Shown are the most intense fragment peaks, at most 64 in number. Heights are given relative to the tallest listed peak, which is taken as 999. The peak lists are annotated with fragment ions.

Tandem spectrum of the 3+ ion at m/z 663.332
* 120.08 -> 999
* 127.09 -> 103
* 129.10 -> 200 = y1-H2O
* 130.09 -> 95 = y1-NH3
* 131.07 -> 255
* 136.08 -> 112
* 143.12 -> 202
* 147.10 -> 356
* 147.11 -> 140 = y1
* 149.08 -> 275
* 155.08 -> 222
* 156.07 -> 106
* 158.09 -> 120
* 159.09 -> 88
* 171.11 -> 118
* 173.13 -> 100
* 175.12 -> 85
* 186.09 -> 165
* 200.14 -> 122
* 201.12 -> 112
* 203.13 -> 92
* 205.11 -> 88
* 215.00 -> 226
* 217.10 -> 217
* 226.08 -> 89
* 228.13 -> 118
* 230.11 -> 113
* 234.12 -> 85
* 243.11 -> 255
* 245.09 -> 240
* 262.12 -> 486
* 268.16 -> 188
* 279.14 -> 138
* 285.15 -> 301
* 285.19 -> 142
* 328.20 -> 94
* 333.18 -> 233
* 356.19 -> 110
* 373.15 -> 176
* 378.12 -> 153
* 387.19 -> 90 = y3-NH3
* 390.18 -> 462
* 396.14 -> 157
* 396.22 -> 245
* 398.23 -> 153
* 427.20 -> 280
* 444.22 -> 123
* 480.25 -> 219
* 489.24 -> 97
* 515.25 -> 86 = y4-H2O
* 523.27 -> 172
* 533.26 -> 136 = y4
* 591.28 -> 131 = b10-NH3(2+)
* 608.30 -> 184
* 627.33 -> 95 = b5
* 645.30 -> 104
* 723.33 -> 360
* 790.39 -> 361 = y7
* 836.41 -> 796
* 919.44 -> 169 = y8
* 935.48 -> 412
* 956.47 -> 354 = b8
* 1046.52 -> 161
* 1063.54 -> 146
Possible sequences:
1. KLEQQVDDLEGSLEQEK, high
Modifications: none | Chemical formula: C83H138N22O34 | Cleavages seen: 6 of 16 | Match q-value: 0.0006 | Measured neutral mass: 1986.974 Da

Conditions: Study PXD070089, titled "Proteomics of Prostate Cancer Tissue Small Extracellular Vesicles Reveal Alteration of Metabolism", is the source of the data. The analysed material came from Mus musculus. Experimental condition: material: prostate tissue small extracellular vesicles; extract: ultracentrifugation with iodixanol density cushion. Protein cleavage by trypsin. Instrument used: Q Exactive HF. Fragmentation used: HCD.